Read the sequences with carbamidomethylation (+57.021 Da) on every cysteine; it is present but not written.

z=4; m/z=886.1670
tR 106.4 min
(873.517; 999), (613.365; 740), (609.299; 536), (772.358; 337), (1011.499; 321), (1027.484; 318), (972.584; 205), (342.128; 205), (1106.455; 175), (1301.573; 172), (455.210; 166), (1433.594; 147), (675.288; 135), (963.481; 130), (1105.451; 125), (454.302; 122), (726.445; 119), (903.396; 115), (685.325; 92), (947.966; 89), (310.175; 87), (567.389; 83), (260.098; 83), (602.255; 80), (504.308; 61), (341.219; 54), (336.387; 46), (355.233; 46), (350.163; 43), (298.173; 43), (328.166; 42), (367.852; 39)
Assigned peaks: 328.17 is internal PVM, 342.13 is b3+, 355.23 is internal ILQ, 455.21 is b4+, 602.26 is b5+, 675.29 is y5+, 772.36 is b7+, 903.40 is b8+, 1027.48 is y9+, 1105.45 is b10+, 1301.57 is b12+
Best match: DPEIM[Oxidation]GIMSDPVMQAILQQAQSDPAALSEHM[Oxidation]R
Reliability: 65%
Next best: DPEIM[Oxidation]GIMSDPVM[Oxidation]QAILQQAQSDPAALSEHMR, probability 15%; DPEIMGIM[Oxidation]SDPVMQAILQQAQSDPAALSEHM[Oxidation]R, probability 5%
Neutral mass: 3540.639 Da

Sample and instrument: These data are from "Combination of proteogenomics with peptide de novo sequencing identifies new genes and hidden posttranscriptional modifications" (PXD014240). The sample was taken from Sordaria macrospora. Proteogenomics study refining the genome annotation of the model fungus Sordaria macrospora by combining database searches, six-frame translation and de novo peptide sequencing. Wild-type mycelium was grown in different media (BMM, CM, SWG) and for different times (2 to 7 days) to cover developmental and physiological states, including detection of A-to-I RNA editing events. The sample: strain: R19027 (wild type); genotype: wild type; genome: PRJNA391581; material: mycelium; time: 7 days; medium: BMM liquid medium; method: trypsin digestion, pH 8. Proteins were cut into peptides with trypsin.